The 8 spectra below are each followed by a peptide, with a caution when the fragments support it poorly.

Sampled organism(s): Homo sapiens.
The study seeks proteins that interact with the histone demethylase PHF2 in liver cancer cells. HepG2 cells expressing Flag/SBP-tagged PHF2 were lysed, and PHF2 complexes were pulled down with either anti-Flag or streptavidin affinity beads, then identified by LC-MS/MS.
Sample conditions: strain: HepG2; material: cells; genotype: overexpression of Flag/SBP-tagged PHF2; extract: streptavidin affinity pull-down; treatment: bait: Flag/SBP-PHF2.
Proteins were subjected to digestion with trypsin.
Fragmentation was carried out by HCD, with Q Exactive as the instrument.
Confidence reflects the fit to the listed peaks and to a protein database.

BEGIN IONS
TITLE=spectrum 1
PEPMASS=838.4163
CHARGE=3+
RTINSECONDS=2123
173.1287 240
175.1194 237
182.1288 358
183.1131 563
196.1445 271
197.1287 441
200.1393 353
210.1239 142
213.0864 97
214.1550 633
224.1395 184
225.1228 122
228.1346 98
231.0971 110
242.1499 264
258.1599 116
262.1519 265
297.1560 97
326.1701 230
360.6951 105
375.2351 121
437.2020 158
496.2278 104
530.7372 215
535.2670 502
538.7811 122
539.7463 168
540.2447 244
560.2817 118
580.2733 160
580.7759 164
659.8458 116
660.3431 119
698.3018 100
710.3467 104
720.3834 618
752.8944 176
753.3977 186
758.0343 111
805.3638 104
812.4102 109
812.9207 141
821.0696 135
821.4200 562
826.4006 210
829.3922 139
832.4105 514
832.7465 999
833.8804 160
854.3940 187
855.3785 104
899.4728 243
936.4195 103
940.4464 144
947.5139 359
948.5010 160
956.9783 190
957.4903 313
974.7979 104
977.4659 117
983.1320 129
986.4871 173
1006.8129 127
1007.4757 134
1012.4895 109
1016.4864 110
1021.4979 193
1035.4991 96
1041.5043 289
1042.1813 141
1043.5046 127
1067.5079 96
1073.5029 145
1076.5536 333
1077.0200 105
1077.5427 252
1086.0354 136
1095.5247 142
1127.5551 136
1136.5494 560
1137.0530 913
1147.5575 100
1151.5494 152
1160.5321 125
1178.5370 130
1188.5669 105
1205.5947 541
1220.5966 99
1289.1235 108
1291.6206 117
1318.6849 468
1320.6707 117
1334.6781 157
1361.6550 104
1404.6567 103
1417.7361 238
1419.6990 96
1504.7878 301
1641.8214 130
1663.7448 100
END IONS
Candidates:
1) QLTEEDGVHSVIEENIK[Carbamidomethyl]C[Carbamidomethyl]ISR (very likely)
Molecular formula: C104H173N31O39S | Cleavages seen: 17 of 20
Fragment matches: [(175.1194, "y1"), (200.1393, "int NI-28"), (213.0864, "int TE-18"), (214.1550, "a2"), (224.1395, "b2-18"), (225.1228, "b2-17"), (228.1346, "int NI"), (231.0971, "int TE"), (242.1499, "b2"), (262.1519, "y2"), (326.1701, "b3-17"), (360.6951, "y5^2+"), (375.2351, "y3"), (496.2278, "b9-18^2+"), (535.2670, "y4"), (538.7811, "y8^2+"), (539.7463, "b10-18^2+"), (659.8458, "y10^2+"), (660.3431, "y10^2+ M+1"), (698.3018, "b6-18"), (710.3467, "b13-18^2+"), (720.3834, "y5"), (752.8944, "y12^2+"), (753.3977, "y12^2+ M+1"), (758.0343, "y19^3+"), (812.4102, "y13-18^2+"), (812.9207, "y13-17^2+"), (821.4200, "y13^2+"), (832.4105, "prec-18^3+"), (832.7465, "prec-17^3+"), (854.3940, "b8-18"), (855.3785, "b8-17"), (899.4728, "y15^2+"), (947.5139, "y7"), (956.9783, "y16^2+"), (1012.4895, "y17-18^2+"), (1021.4979, "y17^2+"), (1076.5536, "y8"), (1077.0200, "y18-18^2+"), (1086.0354, "y18^2+"), (1127.5551, "y19-18^2+"), (1136.5494, "y19^2+"), (1137.0530, "y19^2+ M+1"), (1178.5370, "b11-17"), (1188.5669, "y9-17"), (1205.5947, "y9"), (1291.6206, "b12-17"), (1318.6849, "y10"), (1417.7361, "y11"), (1504.7878, "y12"), (1641.8214, "y13"), (1663.7448, "b15-17")]

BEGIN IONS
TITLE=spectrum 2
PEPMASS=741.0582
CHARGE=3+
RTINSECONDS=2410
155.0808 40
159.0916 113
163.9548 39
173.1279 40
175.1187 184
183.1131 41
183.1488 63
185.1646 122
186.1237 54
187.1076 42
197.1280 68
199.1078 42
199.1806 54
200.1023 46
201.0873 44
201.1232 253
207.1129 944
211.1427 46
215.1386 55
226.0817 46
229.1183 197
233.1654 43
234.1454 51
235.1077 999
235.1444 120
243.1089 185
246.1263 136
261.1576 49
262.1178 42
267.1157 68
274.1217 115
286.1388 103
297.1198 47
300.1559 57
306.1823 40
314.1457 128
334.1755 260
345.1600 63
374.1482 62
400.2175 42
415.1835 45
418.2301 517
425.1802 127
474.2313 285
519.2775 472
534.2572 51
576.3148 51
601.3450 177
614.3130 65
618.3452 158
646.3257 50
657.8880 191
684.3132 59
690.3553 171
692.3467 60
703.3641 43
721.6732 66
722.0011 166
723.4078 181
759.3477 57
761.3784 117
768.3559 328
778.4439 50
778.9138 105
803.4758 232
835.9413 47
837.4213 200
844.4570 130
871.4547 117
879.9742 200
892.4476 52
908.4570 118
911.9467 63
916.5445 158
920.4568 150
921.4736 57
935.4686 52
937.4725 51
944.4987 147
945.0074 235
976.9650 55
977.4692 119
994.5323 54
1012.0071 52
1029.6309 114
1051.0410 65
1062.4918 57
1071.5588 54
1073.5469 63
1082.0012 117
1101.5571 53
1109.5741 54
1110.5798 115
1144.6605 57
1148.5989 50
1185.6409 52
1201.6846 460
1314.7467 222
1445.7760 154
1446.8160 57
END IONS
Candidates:
1) AYVEANQMLGDLIK[Carbamidomethyl]VTPSSK (likely)
Fragment matches: [(173.1279, "int VT-28"), (183.1131, "int VT-18"), (199.1078, "int TP"), (201.0873, "int EA"), (201.1232, "int VT"), (207.1129, "a2"), (229.1183, "int VE"), (234.1454, "y2"), (235.1077, "b2"), (243.1089, "int NQ"), (286.1388, "int LGD"), (300.1559, "int VEA"), (306.1823, "a3"), (314.1457, "int ANQ"), (334.1755, "b3"), (374.1482, "int NQM"), (400.2175, "y4-18"), (418.2301, "y4"), (519.2775, "y5"), (534.2572, "b5"), (601.3450, "y11^2+"), (618.3452, "y6"), (657.8880, "y12^2+"), (723.4078, "y13^2+"), (778.9138, "y14-17^2+"), (835.9413, "y15-17^2+"), (844.4570, "y15^2+"), (871.4547, "y16-17^2+"), (879.9742, "y16^2+"), (916.5445, "y8"), (944.4987, "y17^2+"), (945.0074, "y17^2+ M+1"), (1029.6309, "y9"), (1144.6605, "y10"), (1201.6846, "y11")]

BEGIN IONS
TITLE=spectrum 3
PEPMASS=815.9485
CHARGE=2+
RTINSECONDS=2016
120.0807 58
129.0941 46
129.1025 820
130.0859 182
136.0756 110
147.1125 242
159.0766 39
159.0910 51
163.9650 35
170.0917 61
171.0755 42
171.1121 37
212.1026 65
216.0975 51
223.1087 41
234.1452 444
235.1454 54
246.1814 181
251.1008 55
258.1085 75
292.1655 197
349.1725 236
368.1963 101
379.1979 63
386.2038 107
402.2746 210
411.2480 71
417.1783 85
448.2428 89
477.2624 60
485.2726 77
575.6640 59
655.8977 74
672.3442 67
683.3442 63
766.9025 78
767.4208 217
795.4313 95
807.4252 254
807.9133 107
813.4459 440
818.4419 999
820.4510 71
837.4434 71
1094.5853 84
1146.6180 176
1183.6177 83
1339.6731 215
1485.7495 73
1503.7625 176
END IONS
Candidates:
1) KAE[Carbamidomethyl]VNTIPGFDGVVK (long shot)
Fragment matches: [(120.0807, "F immonium"), (129.1025, "y1-18"), (130.0859, "y1-17"), (147.1125, "y1"), (216.0975, "int NT"), (246.1814, "y2"), (258.1085, "int AE[Carbamidomethyl]"), (368.1963, "b3-18"), (386.2038, "b3"), (402.2746, "y4"), (417.1783, "int PGFD"), (485.2726, "b4"), (795.4313, "b7-18"), (807.4252, "prec-17^2+"), (813.4459, "b7"), (818.4419, "y8"), (1146.6180, "y11"), (1485.7495, "y14-17")]

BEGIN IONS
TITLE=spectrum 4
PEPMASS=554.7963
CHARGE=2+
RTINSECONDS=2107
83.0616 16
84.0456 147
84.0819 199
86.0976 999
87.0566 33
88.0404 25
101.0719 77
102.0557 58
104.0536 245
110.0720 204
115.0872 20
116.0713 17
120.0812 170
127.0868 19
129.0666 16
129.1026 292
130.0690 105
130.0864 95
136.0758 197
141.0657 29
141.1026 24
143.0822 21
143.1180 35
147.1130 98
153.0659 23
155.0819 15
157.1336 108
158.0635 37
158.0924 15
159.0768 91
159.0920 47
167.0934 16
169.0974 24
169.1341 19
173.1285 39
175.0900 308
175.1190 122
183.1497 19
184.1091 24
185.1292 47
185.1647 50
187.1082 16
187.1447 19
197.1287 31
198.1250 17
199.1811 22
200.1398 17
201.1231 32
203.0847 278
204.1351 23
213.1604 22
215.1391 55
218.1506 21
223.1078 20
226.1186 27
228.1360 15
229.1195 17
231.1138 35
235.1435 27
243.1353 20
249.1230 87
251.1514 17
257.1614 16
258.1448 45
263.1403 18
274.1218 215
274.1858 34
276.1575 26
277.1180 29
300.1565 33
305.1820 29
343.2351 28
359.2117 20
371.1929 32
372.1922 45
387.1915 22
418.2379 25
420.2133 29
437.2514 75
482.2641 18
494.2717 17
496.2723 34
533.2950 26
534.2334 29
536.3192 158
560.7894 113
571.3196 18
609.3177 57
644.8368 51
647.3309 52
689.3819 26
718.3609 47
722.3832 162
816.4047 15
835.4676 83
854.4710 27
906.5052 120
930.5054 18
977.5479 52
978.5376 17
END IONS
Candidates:
1) MAALE[Carbamidomethyl]VYVR (very likely)
Molecular formula: C49H81N13O14S | Cleavages seen: 8 of 8
Fragment matches: [(86.0976, "L/I immonium"), (104.0536, "M immonium"), (115.0872, "int AA-28"), (136.0758, "Y immonium"), (143.0822, "int AA"), (157.1336, "int AL-28"), (158.0924, "y1-17"), (175.0900, "a2"), (175.1190, "y1"), (185.1292, "int AL"), (203.0847, "b2"), (235.1435, "int VY-28"), (257.1614, "y2-17"), (263.1403, "int VY"), (274.1218, "b3"), (274.1858, "y2"), (300.1565, "int LE[Carbamidomethyl]"), (371.1929, "int ALE[Carbamidomethyl]"), (418.2379, "y6^2+"), (437.2514, "y3"), (536.3192, "y4"), (722.3832, "y5"), (835.4676, "y6"), (906.5052, "y7"), (977.5479, "y8")]

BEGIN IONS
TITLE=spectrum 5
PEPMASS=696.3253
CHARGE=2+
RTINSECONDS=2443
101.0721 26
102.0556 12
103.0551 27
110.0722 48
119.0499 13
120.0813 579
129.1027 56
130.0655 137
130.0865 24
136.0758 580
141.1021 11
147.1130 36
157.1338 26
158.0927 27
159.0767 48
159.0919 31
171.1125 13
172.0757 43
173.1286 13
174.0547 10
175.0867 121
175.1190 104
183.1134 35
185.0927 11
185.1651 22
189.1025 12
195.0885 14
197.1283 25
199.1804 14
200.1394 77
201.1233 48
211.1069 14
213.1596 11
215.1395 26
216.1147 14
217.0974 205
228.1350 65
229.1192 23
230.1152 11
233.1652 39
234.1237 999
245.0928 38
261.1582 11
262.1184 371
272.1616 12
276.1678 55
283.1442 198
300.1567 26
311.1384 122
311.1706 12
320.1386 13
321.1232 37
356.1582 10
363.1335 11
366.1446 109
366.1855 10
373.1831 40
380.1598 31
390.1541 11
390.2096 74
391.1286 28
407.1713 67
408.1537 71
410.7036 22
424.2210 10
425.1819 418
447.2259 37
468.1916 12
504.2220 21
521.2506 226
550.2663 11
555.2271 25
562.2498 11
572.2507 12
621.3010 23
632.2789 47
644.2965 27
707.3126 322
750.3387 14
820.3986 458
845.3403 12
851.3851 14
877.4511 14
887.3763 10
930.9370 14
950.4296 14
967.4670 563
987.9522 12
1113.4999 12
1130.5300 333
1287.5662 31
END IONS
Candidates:
1) NFYFLE[Carbamidomethyl]MNTR (likely)
Fragment matches: [(120.0813, "F immonium"), (136.0758, "Y immonium"), (158.0927, "y1-17"), (175.1190, "y1"), (233.1652, "int FL-28"), (234.1237, "a2"), (245.0928, "b2-17"), (261.1582, "int FL"), (262.1184, "b2"), (272.1616, "int LE[Carbamidomethyl]-28"), (276.1678, "y2"), (283.1442, "int FY-28"), (300.1567, "int LE[Carbamidomethyl]"), (311.1384, "int FY"), (373.1831, "y3-17"), (390.2096, "y3"), (407.1713, "b3-18"), (408.1537, "b3-17"), (410.7036, "y6^2+"), (424.2210, "int YFL"), (425.1819, "b3"), (447.2259, "int FLE[Carbamidomethyl]"), (504.2220, "y4-17"), (521.2506, "y4"), (555.2271, "b4-17"), (572.2507, "b4"), (707.3126, "y5"), (820.3986, "y6"), (967.4670, "y7"), (1113.4999, "y8-17"), (1130.5300, "y8")]

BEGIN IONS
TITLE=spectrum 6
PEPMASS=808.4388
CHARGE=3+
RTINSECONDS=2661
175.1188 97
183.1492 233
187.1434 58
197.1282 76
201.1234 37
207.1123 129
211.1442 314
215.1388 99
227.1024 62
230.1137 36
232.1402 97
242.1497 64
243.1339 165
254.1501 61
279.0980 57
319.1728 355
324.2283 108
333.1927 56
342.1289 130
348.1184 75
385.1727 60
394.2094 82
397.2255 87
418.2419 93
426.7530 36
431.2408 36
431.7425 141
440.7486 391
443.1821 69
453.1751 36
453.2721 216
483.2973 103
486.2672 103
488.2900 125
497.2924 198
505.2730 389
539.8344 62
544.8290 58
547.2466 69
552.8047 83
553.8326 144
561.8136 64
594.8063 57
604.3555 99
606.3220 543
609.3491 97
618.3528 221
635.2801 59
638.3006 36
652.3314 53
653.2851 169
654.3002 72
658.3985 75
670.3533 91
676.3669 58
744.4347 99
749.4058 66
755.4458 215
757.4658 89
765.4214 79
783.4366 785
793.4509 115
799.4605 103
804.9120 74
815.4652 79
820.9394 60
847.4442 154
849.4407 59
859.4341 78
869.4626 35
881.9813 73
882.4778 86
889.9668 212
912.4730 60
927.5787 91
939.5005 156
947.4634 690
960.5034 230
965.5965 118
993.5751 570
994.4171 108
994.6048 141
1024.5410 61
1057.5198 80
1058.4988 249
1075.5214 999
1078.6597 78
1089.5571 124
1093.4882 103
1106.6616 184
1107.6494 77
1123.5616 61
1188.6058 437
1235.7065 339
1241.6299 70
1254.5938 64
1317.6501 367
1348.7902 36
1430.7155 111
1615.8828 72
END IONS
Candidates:
1) TLRDPSLPLLELQD[Dehydrated]IMTSVSGR (very likely)
Molecular formula: C105H179N29O34S | Cleavages seen: 16 of 21
Fragment matches: [(175.1188, "y1"), (183.1492, "int LP-28"), (187.1434, "a2"), (197.1282, "b2-18"), (201.1234, "int SL"), (211.1442, "int LP"), (215.1388, "b2"), (232.1402, "y2"), (242.1497, "int LQ"), (243.1339, "int LE"), (319.1728, "y3"), (324.2283, "int LPL"), (418.2419, "y4"), (431.7425, "b8-18^2+"), (440.7486, "b8^2+"), (453.2721, "int PLLE"), (486.2672, "b4"), (488.2900, "b9-18^2+"), (497.2924, "b9^2+"), (505.2730, "y5"), (544.8290, "b10-18^2+"), (553.8326, "b10^2+"), (594.8063, "y11^2+"), (606.3220, "y6"), (609.3491, "b11-18^2+"), (618.3528, "b11^2+"), (670.3533, "b6"), (755.4458, "a7"), (765.4214, "b7-18"), (783.4366, "b7"), (820.9394, "y15^2+"), (947.4634, "y9"), (993.5751, "b9"), (1057.5198, "y10-18"), (1058.4988, "y10-17"), (1075.5214, "y10"), (1078.6597, "a10"), (1106.6616, "b10"), (1188.6058, "y11"), (1235.7065, "b11"), (1317.6501, "y12"), (1348.7902, "b12")]

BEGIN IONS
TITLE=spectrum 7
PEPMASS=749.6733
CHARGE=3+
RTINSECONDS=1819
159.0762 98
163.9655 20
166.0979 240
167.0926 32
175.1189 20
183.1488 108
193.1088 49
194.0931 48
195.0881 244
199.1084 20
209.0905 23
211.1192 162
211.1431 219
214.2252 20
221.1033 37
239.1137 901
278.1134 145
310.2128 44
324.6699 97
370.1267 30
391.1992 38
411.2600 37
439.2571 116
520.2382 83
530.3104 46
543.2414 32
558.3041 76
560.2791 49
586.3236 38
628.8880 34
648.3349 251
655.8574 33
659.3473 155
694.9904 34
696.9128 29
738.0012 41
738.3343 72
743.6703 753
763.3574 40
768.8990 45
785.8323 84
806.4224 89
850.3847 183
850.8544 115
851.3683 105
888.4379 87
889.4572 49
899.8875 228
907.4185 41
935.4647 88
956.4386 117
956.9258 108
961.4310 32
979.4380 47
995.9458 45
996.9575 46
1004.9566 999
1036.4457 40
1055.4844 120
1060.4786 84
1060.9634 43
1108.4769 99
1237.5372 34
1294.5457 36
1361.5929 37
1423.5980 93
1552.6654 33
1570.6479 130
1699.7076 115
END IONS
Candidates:
1) HTPLVEFEE[Carbamidomethyl]EESDKRESE (likely)
Fragment matches: [(183.1488, "int PL-28"), (199.1084, "int TP"), (211.1192, "a2"), (211.1431, "int PL"), (221.1033, "b2-18"), (239.1137, "b2"), (310.2128, "int PLV"), (324.6699, "y5^2+"), (411.2600, "int TPLV"), (439.2571, "int PLVE"), (520.2382, "y4"), (530.3104, "b5-18"), (586.3236, "int PLVEF"), (648.3349, "y5"), (659.3473, "b6-18"), (743.6703, "prec-18^3+"), (763.3574, "y6"), (785.8323, "y12^2+"), (806.4224, "b7-18"), (850.3847, "y7"), (899.8875, "y14^2+"), (935.4647, "b8-18"), (956.4386, "y15^2+"), (961.4310, "y8-18"), (979.4380, "y8"), (995.9458, "y16-18^2+"), (1004.9566, "y16^2+"), (1055.4844, "y17^2+"), (1108.4769, "y9"), (1294.5457, "y10"), (1423.5980, "y11"), (1552.6654, "y12-18"), (1570.6479, "y12"), (1699.7076, "y13")]

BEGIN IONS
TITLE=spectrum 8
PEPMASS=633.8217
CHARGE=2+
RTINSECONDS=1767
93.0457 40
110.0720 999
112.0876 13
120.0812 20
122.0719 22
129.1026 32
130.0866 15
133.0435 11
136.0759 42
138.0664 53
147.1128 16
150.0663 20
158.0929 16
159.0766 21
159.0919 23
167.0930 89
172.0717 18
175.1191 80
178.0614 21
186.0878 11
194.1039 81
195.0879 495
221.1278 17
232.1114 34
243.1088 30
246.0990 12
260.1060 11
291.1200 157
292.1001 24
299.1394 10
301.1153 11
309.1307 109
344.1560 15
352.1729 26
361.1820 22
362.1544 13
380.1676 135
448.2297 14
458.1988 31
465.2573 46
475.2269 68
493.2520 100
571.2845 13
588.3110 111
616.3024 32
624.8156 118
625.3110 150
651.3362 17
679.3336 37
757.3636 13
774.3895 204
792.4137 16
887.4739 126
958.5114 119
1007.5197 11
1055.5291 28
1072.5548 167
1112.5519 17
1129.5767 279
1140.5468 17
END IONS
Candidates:
1) HGNALWLNE[Carbamidomethyl]R (very likely)
Molecular formula: C55H83N19O16 | Cleavages seen: 9 of 9
Fragment matches: [(110.0720, "H immonium"), (112.0876, "R-17 immonium"), (158.0929, "y1-17"), (159.0919, "W immonium"), (167.0930, "a2"), (172.0717, "int GN"), (175.1191, "y1"), (186.0878, "int NA"), (195.0879, "b2"), (243.1088, "int GNA"), (291.1200, "b3-18"), (301.1153, "int NE[Carbamidomethyl]"), (309.1307, "b3"), (344.1560, "y2-17"), (352.1729, "a4"), (361.1820, "y2"), (362.1544, "b4-18"), (380.1676, "b4"), (458.1988, "y3-17"), (465.2573, "a5"), (475.2269, "y3"), (493.2520, "b5"), (571.2845, "y4-17"), (588.3110, "y4"), (624.8156, "prec-18^2+"), (625.3110, "prec-17^2+"), (651.3362, "a6"), (679.3336, "b6"), (757.3636, "y5-17"), (774.3895, "y5"), (792.4137, "b7"), (887.4739, "y6"), (958.5114, "y7"), (1055.5291, "y8-17"), (1072.5548, "y8"), (1112.5519, "y9-17"), (1129.5767, "y9")]